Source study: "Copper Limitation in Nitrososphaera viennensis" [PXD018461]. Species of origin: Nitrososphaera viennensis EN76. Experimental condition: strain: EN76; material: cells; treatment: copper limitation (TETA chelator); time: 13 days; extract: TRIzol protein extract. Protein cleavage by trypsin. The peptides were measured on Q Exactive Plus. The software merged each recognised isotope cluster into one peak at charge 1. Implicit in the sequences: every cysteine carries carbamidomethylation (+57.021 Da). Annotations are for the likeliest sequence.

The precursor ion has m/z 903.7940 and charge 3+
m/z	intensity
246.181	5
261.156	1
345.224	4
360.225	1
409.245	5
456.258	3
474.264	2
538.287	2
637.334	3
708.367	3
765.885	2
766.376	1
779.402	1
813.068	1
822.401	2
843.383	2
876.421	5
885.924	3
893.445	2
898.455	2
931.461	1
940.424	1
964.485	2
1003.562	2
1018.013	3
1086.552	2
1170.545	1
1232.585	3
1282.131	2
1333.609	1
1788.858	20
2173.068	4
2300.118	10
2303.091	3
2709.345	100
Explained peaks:
- 246.181: y2
- 409.245: y3
- 538.287: y4
- 1018.013: b17++
- 1086.552: b18++
- 1282.131: b21++
- 2709.345: p
Shortlist: {"SLGEEQNREVFLTVREFHEYVK": "probable"}
Monoisotopic mass: 2708.3558 Da
Matched intensity: 58%
Protein match: Putative FeS assembly ATPase SufC (sufC, A0A060HL39)
Protein's organism: Nitrososphaera viennensis
Precursor neutral mass: 2708.360 Da